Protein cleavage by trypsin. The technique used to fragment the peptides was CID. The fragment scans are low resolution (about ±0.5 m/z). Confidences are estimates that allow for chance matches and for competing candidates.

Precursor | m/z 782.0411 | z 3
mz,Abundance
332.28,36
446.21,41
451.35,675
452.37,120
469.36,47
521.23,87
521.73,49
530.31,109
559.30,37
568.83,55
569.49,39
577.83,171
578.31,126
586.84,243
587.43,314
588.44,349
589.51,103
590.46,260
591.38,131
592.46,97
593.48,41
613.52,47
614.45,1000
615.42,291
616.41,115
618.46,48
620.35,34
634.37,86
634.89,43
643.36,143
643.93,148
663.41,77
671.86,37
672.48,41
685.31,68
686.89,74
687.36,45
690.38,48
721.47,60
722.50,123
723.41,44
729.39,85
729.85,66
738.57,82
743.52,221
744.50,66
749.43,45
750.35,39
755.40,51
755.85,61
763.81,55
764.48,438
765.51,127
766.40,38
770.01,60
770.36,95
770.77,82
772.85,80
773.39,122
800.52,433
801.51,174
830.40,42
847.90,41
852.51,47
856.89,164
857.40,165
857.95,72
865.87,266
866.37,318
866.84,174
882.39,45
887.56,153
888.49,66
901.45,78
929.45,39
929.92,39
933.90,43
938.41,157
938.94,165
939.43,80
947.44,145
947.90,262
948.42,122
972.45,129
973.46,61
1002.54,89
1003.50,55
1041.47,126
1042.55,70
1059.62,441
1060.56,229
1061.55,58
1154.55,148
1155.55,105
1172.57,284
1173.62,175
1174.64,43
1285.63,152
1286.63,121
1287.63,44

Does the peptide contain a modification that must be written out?
Yes, it bears a TMTpro tag on K19.

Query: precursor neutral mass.
2343.101 Da, from (m/z − 1.00728) × 3.

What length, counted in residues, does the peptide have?
It contains 19 residues.

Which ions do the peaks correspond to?
451.35 → y1
452.37 → y1 13C
530.31 → b10++ or y7++
586.84 → b11++ or y8++
614.45 → y2
615.42 → y2 13C
634.37 → b12-H2O++ or y9-H2O++
643.36 → b12++ or y9++
671.86 → b13++
685.31 → b6
686.89 → y10++
722.50 → y11++
729.39 → b14++
743.52 → y3
744.50 → y3 13C
772.85 → b15++
800.52 → y4
830.40 → y13++
856.89 → b17-H2O++
866.37 → b17++
887.56 → y5
888.49 → y5 13C
901.45 → b8
947.44 → b18++
972.45 → b9
973.46 → b9 13C
1002.54 → y6
1003.50 → y6 13C
1041.47 → b10-H2O
1059.62 → y7
1060.56 → y7 13C
1154.55 → b11-H2O
1155.55 → b11-H2O 13C
1172.57 → b11
1173.62 → b11 13C
1285.63 → b12
1286.63 → b12 13C

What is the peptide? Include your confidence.
THTDTESEASILGDSGEYK[TMTpro] - high, 99%